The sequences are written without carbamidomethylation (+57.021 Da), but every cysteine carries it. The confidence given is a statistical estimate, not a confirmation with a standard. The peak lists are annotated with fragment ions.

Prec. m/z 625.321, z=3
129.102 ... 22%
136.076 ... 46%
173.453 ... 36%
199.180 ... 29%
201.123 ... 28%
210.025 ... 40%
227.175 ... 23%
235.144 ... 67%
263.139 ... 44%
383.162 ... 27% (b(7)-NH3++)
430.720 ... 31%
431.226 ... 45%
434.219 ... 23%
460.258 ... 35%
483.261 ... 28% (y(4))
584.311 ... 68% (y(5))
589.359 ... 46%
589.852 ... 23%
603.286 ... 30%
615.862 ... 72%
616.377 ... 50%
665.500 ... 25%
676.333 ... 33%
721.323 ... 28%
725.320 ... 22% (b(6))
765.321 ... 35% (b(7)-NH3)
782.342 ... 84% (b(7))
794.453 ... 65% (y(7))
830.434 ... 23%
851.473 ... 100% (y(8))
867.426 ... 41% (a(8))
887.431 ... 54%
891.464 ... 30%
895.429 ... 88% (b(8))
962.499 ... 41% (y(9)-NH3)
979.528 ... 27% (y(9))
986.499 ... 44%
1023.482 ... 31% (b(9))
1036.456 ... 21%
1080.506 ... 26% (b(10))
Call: NSDR[Label:13C(6)15N(4)]NQGLQGPLTAEQK[Label:13C(6)15N(2)] - 90%
Modifications: a heavy SILAC label on R4 and a heavy SILAC label on K17 | Formula: C63[13C]12H126N20[15N]6O29 | Backbone bonds with an ion: 7 of 16 | Residues whose order the peaks leave open: N1-Q6, P11-L12, A14-K17

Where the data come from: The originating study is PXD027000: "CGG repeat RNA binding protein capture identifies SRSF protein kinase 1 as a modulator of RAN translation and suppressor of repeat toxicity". Sample origin: Homo sapiens. Experimental condition: strain: HEK293T; material: cells; extract: FLAG pull-down of PP7-tagged RNA. Proteolysis: trypsin. Which instrument and fragmentation? Orbitrap Fusion and HCD.